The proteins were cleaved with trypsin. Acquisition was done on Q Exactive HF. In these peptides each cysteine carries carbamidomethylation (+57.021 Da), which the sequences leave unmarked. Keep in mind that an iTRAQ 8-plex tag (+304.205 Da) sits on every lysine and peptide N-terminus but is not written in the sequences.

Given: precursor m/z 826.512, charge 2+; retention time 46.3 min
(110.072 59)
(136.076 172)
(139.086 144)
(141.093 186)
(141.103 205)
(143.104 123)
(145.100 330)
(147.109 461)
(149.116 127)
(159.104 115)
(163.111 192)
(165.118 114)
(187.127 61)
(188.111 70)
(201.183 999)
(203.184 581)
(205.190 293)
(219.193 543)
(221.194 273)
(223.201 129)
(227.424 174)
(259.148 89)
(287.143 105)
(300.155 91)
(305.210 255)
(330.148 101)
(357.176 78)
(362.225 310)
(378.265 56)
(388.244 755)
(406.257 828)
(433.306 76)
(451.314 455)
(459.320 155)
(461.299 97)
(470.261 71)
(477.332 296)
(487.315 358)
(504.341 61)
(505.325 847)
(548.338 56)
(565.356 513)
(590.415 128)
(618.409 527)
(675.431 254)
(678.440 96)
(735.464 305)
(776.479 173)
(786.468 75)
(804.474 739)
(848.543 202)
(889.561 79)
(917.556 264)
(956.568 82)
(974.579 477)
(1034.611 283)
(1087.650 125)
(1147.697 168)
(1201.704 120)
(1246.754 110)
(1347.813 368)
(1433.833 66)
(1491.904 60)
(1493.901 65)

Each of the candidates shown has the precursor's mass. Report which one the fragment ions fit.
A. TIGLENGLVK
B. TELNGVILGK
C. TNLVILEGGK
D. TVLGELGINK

Chosen: D (TVLGELGINK).

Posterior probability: 99%
What each peak is:
* 451.314 = y1
* 565.356 = y2
* 678.440 = y3
* 735.464 = y4
* 848.543 = y5
* 1034.611 = y7
* 1147.697 = y8
* 1246.754 = y9
* 406.257 = b1
* 505.325 = b2
* 618.409 = b3
* 675.431 = b4
* 804.474 = b5
* 917.556 = b6
* 974.579 = b7
* 1087.650 = b8
* 1201.704 = b9
* 433.306 = y1-H2O
* 548.338 = y2-NH3
* 487.315 = b2-H2O
* 786.468 = b5-H2O
* 956.568 = b7-H2O
* 378.265 = a1
* 477.332 = a2
* 590.415 = a3
* 776.479 = a5
* 889.561 = a6
* 300.155 = internal-LGE
* 357.176 = internal-GELG
* 305.210 = tag ion